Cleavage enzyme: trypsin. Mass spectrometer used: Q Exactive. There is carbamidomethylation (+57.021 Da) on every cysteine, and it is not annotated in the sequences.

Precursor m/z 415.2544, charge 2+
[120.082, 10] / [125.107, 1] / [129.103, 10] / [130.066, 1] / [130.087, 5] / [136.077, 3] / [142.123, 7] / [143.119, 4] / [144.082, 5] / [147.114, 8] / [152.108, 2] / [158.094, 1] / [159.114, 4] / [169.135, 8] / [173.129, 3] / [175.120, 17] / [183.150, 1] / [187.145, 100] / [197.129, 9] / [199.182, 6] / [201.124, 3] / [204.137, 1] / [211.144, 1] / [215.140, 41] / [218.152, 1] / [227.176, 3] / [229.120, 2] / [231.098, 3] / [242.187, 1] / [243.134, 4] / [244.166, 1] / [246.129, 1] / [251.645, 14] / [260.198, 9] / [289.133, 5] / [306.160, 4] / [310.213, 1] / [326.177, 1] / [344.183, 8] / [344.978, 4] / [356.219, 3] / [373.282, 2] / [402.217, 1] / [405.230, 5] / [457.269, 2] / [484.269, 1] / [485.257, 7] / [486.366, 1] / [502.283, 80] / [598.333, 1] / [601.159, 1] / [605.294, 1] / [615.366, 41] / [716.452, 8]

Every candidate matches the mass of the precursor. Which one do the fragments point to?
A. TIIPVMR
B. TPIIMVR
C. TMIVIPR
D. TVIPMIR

Answer: A
Matched b and y ion counts: 7 for A, 2 for B, 1 for C and 2 for D.

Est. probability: 99%
What each peak is: {"y1-NH3": 158.094, "y1": 175.120, "int. IP-CO": 183.150, "a2": 187.145, "b2-H2O": 197.129, "int. II-CO": 199.182, "int. IP": 211.144, "b2": 215.140, "int. II": 227.176, "y4-NH3^2": 243.134, "y4^2": 251.645, "y2-NH3": 289.133, "y2": 306.160, "b3-H2O": 310.213, "y6-NH3^2": 356.219, "y3": 405.230, "y4-H2O": 484.269, "y4-NH3": 485.257, "y4": 502.283, "y5": 615.366}